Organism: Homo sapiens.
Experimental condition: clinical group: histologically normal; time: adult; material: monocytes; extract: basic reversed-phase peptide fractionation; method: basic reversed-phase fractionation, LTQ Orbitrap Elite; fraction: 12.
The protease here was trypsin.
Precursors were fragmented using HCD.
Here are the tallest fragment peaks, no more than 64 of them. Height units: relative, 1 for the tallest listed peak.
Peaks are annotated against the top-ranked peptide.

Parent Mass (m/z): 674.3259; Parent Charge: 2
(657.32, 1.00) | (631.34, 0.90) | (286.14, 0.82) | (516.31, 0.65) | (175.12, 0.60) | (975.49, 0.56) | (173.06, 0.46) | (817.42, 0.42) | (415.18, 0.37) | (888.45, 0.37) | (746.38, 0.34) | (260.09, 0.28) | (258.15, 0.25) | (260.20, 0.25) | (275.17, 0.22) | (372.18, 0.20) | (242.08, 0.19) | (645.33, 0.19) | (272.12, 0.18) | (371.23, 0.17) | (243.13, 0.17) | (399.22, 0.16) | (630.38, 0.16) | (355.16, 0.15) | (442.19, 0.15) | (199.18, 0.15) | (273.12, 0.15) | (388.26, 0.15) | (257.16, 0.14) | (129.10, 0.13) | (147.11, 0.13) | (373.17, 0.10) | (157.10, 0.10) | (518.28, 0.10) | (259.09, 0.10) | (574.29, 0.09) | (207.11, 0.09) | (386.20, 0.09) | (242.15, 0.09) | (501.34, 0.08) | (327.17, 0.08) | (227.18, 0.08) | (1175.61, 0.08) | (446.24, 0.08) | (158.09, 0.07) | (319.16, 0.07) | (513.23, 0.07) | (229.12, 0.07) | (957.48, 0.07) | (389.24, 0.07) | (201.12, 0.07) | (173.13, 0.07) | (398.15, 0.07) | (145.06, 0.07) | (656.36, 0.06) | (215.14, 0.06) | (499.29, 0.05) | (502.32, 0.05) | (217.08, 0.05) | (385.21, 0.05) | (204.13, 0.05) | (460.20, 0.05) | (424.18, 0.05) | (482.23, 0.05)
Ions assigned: 175.12 y1 +R; 446.24 y4 +AAE; 574.29 y5 +Q; 645.33 y6 +A; 746.38 y7 +T; 817.42 y8 +A; 888.45 y9 +A; 975.49 y10 +S; 1175.61 y12 +SL; 173.06 b1 +(carb)-E; 260.09 b2 +S; 373.17 b3 +L; 460.20 b4 +S; 158.09 y1-NH3; 957.48 y10-H2O; 242.08 b2-H2O; 355.16 b3-H2O; 442.19 b4-H2O; 513.23 b5-H2O; 145.06 a1; 272.12 int. AAE
Suggested sequence: (carb)-ESLSAATAQAAER
Estimated probability: 0.99
Other possibilities: none found
Molecular formula: C53H90N18O23; Theoretical neutral mass: 1346.6426 Da; Organism: Homo sapiens; Precursor neutral mass: 1346.637 Da; Residues the ladder does not order: A10-E12